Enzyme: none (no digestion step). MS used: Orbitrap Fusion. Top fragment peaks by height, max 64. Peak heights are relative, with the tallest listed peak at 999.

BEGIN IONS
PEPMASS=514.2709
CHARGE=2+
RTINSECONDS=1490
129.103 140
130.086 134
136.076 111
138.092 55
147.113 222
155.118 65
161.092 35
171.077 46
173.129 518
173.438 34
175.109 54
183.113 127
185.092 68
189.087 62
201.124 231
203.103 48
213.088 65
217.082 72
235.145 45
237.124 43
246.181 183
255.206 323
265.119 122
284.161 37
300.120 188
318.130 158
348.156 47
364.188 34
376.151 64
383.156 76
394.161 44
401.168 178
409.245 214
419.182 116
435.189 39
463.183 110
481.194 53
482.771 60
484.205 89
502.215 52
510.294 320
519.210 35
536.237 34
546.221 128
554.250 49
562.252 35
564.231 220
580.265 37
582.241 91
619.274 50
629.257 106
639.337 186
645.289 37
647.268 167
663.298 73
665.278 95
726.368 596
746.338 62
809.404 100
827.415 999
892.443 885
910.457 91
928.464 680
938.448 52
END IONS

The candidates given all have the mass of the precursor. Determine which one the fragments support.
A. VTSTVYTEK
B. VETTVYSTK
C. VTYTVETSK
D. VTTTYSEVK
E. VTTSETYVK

Option E.

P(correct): 99%
Identified fragments:
y7 827.415
y8 928.464
y6 726.368
a2 173.129
y4 510.294
b2 201.124
y1 147.113
y3 409.245
int. TSE-H2O 300.120
y5 639.337
y2 246.181
int. TSE 318.130
y1-H2O 129.103
y1-NH3 130.086
b2-H2O 183.113
int. TY 265.119
immonium Y 136.076
y7-H2O 809.404
y8-H2O 910.457
int. SE 217.082
int. TT-H2O 185.092
int. ETY-H2O 376.151
int. TS 189.087
int. TT-CO 175.109
int. SETY 481.194
int. TT 203.103
int. TS-H2O 171.077
int. ETY 394.161
int. TY-CO 237.124
b3-H2O 284.161
int. TS-CO 161.092
int. TYV 364.188